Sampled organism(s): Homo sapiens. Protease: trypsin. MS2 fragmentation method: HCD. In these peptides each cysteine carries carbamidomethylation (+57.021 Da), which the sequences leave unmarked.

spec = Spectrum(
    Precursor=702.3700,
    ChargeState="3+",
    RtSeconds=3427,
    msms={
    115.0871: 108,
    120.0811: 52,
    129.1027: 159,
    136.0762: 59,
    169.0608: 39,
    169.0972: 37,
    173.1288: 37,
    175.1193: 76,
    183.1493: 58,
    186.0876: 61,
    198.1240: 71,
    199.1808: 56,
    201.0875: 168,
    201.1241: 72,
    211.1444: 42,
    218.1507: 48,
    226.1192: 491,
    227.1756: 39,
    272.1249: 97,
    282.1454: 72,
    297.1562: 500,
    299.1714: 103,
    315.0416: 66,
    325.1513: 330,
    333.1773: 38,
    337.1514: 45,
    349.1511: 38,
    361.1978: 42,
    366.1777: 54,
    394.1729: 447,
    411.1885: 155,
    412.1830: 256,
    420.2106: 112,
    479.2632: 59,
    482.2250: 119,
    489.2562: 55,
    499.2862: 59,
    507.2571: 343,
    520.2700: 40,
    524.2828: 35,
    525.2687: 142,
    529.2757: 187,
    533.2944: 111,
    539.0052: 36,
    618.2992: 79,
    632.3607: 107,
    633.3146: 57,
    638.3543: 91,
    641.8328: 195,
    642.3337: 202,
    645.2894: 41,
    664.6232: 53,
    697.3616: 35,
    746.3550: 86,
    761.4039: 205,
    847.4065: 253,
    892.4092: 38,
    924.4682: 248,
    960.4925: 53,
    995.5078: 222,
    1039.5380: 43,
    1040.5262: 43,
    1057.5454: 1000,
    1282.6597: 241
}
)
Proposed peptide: [Gln->pyro-Glu]-QGGVSLLGQPQPLTQEQWR
ID confidence: very high, 99%
Modifications: cyclisation to pyroglutamate on the N-terminus
Elemental formula: C93H145N27O29
Error: +8.6 ppm
Intensity explained: 69%
From protein: Connector enhancer of kinase suppressor of ras 1 (CNKSR1, Q969H4)
Residues: 586-604
Species: Homo sapiens
Order taken from the database: Q1-G2, G3-V4, G8-Q9, P10-Q11
What each peak is: 169.0608 is b2, 173.1288 is SL-CO internal, 175.1193 is y1, 183.1493 is PL-CO internal, 186.0876 is GQ internal, 198.1240 is QP-CO internal, 199.1808 is LL-CO internal, 201.1241 is SL internal, 211.1444 is PL internal, 226.1192 is QP internal, 227.1756 is LL internal, 297.1562 is a4, 299.1714 is LGQ internal, 325.1513 is b4, 361.1978 is y2, 394.1729 is b5-H2O, 412.1830 is b5, 489.2562 is y3, 507.2571 is b6-H2O, 520.2700 is y8-H2O 2+, 525.2687 is b6, 529.2757 is y8 2+, 618.2992 is y4, 633.3146 is y10-NH3 2+, 638.3543 is b7, 641.8328 is y10 2+, 642.3337 is y10 2+ isotope, 746.3550 is y5, 847.4065 is y6, 960.4925 is y7, 1039.5380 is y8-H2O, 1040.5262 is y8-NH3, 1057.5454 is y8, 1282.6597 is y10